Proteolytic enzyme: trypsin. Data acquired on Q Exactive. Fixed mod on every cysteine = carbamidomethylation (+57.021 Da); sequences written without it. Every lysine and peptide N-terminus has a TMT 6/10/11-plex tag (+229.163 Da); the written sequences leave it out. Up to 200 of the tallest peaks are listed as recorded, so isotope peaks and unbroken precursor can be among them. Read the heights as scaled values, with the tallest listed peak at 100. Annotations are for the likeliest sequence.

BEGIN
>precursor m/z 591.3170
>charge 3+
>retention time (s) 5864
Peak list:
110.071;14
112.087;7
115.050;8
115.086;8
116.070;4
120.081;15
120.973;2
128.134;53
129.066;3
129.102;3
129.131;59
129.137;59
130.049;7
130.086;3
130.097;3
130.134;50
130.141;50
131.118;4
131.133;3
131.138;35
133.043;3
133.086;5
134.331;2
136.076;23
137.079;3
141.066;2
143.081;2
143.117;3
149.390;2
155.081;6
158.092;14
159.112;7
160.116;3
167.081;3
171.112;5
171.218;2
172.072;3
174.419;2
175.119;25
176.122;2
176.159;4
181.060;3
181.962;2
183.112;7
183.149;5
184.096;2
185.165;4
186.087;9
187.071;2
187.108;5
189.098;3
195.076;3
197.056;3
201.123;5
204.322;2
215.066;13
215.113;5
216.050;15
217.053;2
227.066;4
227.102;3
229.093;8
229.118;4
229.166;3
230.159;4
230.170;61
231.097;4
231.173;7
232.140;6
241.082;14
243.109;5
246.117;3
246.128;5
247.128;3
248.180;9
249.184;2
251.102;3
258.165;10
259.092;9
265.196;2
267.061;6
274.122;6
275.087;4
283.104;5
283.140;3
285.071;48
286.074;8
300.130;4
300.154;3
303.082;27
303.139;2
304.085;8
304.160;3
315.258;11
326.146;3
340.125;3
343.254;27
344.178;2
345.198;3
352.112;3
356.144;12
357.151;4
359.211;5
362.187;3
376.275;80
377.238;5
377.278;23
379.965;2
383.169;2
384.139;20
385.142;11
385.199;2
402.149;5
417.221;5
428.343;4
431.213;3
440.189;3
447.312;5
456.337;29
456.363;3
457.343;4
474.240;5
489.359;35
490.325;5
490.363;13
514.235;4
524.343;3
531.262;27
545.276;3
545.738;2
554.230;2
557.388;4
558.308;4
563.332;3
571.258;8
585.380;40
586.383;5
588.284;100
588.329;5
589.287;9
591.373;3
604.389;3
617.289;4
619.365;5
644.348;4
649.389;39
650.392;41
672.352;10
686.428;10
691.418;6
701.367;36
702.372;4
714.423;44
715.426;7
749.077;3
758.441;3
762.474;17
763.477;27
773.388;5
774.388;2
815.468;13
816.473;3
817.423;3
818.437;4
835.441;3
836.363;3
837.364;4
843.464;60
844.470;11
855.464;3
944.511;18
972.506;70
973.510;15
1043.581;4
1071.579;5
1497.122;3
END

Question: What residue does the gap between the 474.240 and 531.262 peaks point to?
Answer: The residue mass of glycine (G) is 57.021, which matches the gap of 57.022.

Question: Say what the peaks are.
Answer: 588.284 = y7, 972.506 = b6, 230.170 = cleaved tag, 843.464 = b5, 129.131 = tag reporter, 129.137 = tag reporter, 128.134 = tag reporter, 130.141 = tag reporter, 130.134 = tag reporter, 714.423 = b4, 585.380 = b3, 701.367 = y8, 131.138 = tag reporter, 456.337 = b2, 343.254 = b1, 531.262 = y6, 175.119 = y1, 944.511 = a6, 973.510 = b6 isotope, 158.092 = y1-NH3, 815.468 = a5, 315.258 = a1, 844.470 = b5 isotope, 686.428 = a4, 589.287 = y7 isotope, 229.093 = internal GGGG, 571.258 = y7-NH3, 231.173 = cleaved tag isotope, 715.426 = b4 isotope, 112.087 = immonium R-NH3, 232.140 = y2, 215.113 = y2-NH3, 586.383 = b3 isotope, 243.109 = internal GGQ, 474.240 = y5, 1071.579 = b7, 417.221 = y4, 557.388 = a3, 514.235 = y6-NH3, 428.343 = a2, 1043.581 = a7, 702.372 = y8 isotope, 300.130 = internal GGGQ, 457.343 = b2 isotope, 816.473 = a5 isotope, 172.072 = internal GGG, 131.133 = tag reporter, 176.122 = y1 isotope

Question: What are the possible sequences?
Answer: ILEEEEVLGGGGQGR (99%)